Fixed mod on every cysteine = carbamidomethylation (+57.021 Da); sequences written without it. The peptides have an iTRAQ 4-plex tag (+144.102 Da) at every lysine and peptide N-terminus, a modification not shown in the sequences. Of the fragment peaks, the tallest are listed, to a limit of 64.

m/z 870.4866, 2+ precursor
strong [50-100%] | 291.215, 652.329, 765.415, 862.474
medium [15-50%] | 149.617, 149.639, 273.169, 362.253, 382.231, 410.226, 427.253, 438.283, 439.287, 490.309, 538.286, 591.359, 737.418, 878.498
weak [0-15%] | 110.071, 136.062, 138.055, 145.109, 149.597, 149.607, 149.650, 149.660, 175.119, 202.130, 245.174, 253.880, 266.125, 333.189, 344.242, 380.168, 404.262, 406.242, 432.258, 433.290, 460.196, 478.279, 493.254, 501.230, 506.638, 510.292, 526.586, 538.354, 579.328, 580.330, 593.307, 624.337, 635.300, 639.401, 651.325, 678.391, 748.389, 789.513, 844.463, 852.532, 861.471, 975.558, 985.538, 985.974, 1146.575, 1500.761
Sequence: GAHQNIIPSSTGAAK (99%)
PTMs: only the fixed ones
Molecular formula: C69[13C]6H126N22[15N]2O23
Theoretical neutral mass: 1738.9570 Da
Share of listed intensity explained: 72%
Source protein: Glyceraldehyde-3-phosphate dehydrogenase, testis-specific (Gapdhs, Q64467)
Residues whose order the peaks leave open: none
Peak annotations:
291.215 → y1
362.253 → y2
433.290 → y3
490.309 → y4
591.359 → y5
678.391 → y6
862.474 → y8
202.130 → b1
273.169 → b2
410.226 → b3
538.286 → b4
652.329 → b5
765.415 → b6
878.498 → b7
975.558 → b8
344.242 → y2-H2O
844.463 → y8-H2O
635.300 → b5-NH3
748.389 → b6-NH3
245.174 → a2
382.231 → a3
510.292 → a4
624.337 → a5
737.418 → a6
266.125 → internal HQ
380.168 → internal HQN
493.254 → internal HQNI
501.230 → internal PSSTGA
110.071 → imm H
145.109 → tag ion

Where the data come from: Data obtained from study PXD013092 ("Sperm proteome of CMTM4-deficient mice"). organism=Mus musculus. The sample: material: sperm; itraq mix: Cmtm4 knockout and wild type. Digestion was done with trypsin. The spectra were recorded on Q Exactive.